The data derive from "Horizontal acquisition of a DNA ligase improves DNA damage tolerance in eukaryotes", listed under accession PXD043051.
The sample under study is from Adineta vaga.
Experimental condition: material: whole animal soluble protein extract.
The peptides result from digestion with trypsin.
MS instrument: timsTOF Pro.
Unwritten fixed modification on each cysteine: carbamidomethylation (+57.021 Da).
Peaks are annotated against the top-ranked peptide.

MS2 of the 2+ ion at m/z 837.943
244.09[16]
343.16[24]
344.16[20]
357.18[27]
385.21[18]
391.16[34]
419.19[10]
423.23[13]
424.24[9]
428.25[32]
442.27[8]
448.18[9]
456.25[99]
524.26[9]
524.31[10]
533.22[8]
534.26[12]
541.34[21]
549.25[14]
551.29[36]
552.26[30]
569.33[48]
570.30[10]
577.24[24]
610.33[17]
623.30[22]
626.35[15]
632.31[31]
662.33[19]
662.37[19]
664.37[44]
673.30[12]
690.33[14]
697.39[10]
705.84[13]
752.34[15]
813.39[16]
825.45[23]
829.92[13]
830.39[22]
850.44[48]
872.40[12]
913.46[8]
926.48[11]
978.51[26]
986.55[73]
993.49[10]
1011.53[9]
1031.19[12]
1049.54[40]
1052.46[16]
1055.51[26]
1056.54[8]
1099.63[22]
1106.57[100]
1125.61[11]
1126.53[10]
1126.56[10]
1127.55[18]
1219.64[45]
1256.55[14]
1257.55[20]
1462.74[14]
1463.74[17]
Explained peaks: y3 = 423.23, y4 = 551.29, y5 = 664.37, y6 = 850.44, y7 = 978.51, y8 = 1049.54, y9 = 1106.57, y10 = 1219.64, y10^2 = 610.33, y13 = 1462.74, b4 = 385.21, b5 = 456.25, b6 = 569.33, b7 = 626.35, b8 = 697.39, b9 = 825.45, b10 = 1011.53, y4-NH3 = 534.26, a5 = 428.25, a6 = 541.34, int DGA = 244.09, int IDGA = 357.18, y13 M+1 = 1463.74
Call: VIDGAIGAQWLQEFK (99%)
Elemental formula: C78H119N19O22; Matched intensity: 51%; Residues the ladder does not order: V1-I2, D3-G4, E13-K15
Looks chimeric with: FNEWIPNIISSEVK (2+), giving b3 = 391.16, b4 = 577.24, y6 = 662.37, b5 = 690.33, y9 = 986.55, y10 = 1099.63